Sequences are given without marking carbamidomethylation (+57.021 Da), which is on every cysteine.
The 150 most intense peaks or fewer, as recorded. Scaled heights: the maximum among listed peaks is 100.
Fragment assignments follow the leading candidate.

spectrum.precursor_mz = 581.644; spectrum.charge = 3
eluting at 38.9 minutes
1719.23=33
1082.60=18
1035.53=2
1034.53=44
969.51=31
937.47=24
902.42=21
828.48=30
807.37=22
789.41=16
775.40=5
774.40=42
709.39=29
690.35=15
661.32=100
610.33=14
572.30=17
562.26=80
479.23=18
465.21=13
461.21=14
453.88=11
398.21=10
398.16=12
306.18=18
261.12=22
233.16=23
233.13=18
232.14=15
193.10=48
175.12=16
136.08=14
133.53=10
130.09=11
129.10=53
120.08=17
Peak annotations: 175.12 -> y1 +R | 232.14 -> y2 +G | 461.21 -> y4 +ND | 562.26 -> y5 +T | 661.32 -> y6 +V | 774.40 -> y7 +I | 937.47 -> y8 +Y | 1034.53 -> y9 +P | 610.33 -> b6 | 709.39 -> b7 +V | 969.51 -> b9 +PY | 1082.60 -> b10 +I | 789.41 -> b8-NH3 | 233.13 -> internal-PY-CO | 261.12 -> internal-PY | 136.08 -> Imm-Y | 775.40 -> y7 13C | 1035.53 -> y9 13C
Candidates: {"KVGPNNVPYIVTNDGR": "firm"}
Mods: none
Calculated monoisotopic mass: 1741.9111 Da
Bonds covered: 9 of 15
Protein: 40S ribosomal protein S4 (GSPATT00037379001, A0CCS7)

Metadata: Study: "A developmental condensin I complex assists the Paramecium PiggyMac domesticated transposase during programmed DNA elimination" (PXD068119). Sample source (organism): Paramecium tetraurelia. The peptides result from digestion with trypsin. The instrument in this experiment was timsTOF Pro 2.